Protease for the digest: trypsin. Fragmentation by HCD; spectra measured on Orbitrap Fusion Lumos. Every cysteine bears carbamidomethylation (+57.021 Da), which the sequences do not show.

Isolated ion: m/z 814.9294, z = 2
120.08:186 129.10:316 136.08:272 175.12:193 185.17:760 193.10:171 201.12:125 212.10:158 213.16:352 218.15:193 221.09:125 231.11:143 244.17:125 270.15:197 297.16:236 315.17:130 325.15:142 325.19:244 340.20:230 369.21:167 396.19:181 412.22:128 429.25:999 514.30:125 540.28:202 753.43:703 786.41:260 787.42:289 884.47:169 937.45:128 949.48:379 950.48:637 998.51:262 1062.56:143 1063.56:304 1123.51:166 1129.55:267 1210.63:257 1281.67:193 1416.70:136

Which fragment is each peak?
429.25 is y4, 185.17 is a2, 753.43 is y7, 213.16 is b2, 1129.55 is y10, 998.51 is y9, 325.19 is internal PVQ, 340.20 is internal PNK, 540.28 is y5-NH3, 218.15 is y2, 884.47 is y8, 369.21 is b4-H2O, 212.10 is internal PN, 1416.70 is y13, 315.17 is y3-NH3, 412.22 is y4-NH3, 201.12 is y2-NH3

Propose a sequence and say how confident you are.
LVSSLMNMPVQPNKA
Confidence: 99%
Other contenders: none close